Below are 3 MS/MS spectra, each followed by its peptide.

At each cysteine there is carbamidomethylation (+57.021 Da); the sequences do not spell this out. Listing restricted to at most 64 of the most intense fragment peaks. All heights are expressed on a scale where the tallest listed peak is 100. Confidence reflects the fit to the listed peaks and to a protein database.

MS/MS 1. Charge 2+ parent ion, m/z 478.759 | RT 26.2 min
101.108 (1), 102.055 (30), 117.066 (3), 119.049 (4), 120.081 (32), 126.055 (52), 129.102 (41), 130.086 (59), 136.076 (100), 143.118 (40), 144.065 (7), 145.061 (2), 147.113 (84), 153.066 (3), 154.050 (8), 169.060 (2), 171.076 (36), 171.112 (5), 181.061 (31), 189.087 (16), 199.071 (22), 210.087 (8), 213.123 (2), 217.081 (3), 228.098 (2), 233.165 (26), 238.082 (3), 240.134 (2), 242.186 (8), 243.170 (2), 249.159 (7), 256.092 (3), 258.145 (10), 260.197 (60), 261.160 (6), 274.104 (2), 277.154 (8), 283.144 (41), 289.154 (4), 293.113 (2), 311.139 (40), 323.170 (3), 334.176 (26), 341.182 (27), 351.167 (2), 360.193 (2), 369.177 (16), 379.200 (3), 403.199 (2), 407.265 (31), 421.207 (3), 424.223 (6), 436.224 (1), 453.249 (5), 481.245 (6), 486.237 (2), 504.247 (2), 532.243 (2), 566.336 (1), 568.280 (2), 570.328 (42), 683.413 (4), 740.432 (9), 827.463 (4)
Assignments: 136.076 Imm-Y; 147.113 y_1; 260.197 y_2; 130.086 y_1-NH3; 570.328 y_4; 283.144 internal YF-CO; 129.102 y_1-H2O; 311.139 internal YF; 143.118 internal GL-CO; 120.081 Imm-F; 407.265 y_3; 102.055 a_1; 233.165 internal FI-CO; 334.176 internal GLY; 199.071 b_2-H2O; 189.087 a_2; 369.177 b_4-H2O; 258.145 internal SGL; 740.432 y_6; 242.186 y_2-H2O; 277.154 y_4-NH3++; 424.223 internal LYF; 481.245 internal GLYF; 261.160 internal FI; 171.112 internal GL; 683.413 y_5; 827.463 y_7; 256.092 b_3-H2O; 421.207 internal SGLY; 217.081 b_2; 117.066 internal SG-CO; 145.061 internal SG; 274.104 b_3; 240.134 internal SGL-H2O; 532.243 b_5-H2O; 243.170 y_2-NH3; 101.108 Imm-K
Hits:
1. ESGLYFIK	0.99
Protein: Fibrinogen gamma chain (FGG, F6W2Y1)
Order taken from the database: none

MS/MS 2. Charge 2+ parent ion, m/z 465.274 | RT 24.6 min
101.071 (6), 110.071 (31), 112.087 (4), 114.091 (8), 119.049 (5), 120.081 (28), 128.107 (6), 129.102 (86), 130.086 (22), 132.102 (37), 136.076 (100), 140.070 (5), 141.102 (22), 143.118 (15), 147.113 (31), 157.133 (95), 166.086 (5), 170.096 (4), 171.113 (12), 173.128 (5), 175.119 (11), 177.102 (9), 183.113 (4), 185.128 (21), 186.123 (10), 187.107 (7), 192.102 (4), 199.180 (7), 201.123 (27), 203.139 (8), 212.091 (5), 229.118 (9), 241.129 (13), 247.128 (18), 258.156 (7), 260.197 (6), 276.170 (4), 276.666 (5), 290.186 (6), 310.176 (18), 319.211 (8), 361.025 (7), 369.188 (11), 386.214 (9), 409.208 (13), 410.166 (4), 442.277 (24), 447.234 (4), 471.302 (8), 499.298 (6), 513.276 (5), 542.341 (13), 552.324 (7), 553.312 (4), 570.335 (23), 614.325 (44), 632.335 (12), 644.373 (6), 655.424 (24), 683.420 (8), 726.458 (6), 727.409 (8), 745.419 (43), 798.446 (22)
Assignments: 157.133 a_2; 745.419 y_6; 132.102 y_1; 655.424 a_6; 442.277 b_4; 570.335 b_5; 798.446 b_7; 185.128 b_2; 247.128 y_2; 542.341 a_5; 229.118 y_2-H2O; 386.214 internal TRQ; 727.409 y_6-H2O; 683.420 b_6; 114.091 y_1-H2O; 552.324 b_5-H2O; 101.071 Imm-Q; 644.373 y_5; 499.298 internal LTRQ; 513.276 internal RQID; 276.666 b_5-H2O++; 112.087 Imm-R-NH3; 553.312 b_5-NH3
Hits:
1. ALTRQIDL	0.99
Specificity: one end was not made by the enzyme
Order taken from the database: A1-L2

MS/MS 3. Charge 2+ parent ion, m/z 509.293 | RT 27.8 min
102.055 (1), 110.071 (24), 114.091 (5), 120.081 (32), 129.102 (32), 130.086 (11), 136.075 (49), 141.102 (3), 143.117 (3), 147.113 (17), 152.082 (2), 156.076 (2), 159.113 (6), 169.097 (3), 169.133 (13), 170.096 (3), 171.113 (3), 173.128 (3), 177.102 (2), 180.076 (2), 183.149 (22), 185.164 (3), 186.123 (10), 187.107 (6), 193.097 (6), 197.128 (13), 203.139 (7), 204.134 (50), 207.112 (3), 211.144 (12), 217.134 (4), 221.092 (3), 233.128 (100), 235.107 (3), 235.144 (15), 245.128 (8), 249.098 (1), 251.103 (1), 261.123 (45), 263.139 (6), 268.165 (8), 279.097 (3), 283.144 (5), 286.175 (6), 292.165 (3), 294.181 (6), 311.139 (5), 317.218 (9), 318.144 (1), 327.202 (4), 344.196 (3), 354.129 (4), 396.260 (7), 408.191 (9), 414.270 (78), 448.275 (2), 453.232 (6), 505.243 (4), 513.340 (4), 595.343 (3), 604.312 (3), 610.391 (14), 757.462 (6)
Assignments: 233.128 a_2; 414.270 y_4; 204.134 y_2; 136.075 Imm-Y; 261.123 b_2; 129.102 y_1-H2O; 120.081 Imm-F; 183.149 internal PI-CO; 147.113 y_1; 610.391 y_6; 169.133 internal PV-CO; 197.128 internal PV; 211.144 internal PI; 130.086 y_1-NH3; 186.123 y_2-H2O; 317.218 y_3; 408.191 b_3; 245.128 internal FP; 268.165 internal PIG; 396.260 y_4-H2O; 187.107 y_2-NH3; 294.181 internal PVP; 757.462 y_7; 311.139 internal YF; 283.144 internal YF-CO; 505.243 b_4; 513.340 y_5; 217.134 internal FP-CO; 344.196 internal FPV; 604.312 b_5; 171.113 internal IG; 143.117 internal IG-CO
Hits:
1. PYFPVPIGK	0.99
Protein: Complement factor H (CFH, F7E3H8)
Order taken from the database: P1-Y2

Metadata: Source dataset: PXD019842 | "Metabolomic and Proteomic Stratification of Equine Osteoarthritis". The sample was sourced from Equus caballus. Cleaved with trypsin. The instrument used was Q Exactive.